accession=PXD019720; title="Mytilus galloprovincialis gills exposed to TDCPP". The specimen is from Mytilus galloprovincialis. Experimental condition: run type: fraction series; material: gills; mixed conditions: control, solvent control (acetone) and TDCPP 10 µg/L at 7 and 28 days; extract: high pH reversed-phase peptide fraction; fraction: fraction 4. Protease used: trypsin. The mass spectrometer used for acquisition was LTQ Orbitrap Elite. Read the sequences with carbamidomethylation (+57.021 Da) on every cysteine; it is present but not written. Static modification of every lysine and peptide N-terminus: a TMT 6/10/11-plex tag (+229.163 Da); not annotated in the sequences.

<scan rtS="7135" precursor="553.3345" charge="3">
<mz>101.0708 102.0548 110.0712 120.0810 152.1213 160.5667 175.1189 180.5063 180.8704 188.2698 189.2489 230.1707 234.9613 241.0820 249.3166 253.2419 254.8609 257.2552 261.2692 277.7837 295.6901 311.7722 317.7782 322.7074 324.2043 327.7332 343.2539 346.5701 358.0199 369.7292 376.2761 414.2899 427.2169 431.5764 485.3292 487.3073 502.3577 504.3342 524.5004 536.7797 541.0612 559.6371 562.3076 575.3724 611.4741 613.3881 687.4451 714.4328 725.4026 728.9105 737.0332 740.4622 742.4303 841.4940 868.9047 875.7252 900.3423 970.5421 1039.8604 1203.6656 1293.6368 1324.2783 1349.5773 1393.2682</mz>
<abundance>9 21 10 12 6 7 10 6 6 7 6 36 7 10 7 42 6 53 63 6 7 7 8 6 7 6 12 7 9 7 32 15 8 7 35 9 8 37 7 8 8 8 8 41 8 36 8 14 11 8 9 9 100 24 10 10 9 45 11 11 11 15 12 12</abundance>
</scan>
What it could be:
* LAAQEVELAQK (confidence 99%)
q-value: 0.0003; Neutral mass: 1656.982 Da; Residues the ladder does not order: none
Ion assignments:
* 742.4303 = b5
* 970.5421 = b7
* 575.3724 = y3
* 504.3342 = y2
* 613.3881 = b4
* 230.1707 = cleaved tag
* 485.3292 = b3
* 376.2761 = y1
* 841.4940 = b6
* 102.0548 = imm(E)
* 414.2899 = b2
* 714.4328 = a5
* 343.2539 = b1
* 725.4026 = b5-NH3
* 487.3073 = y2-NH3
* 101.0708 = imm(Q)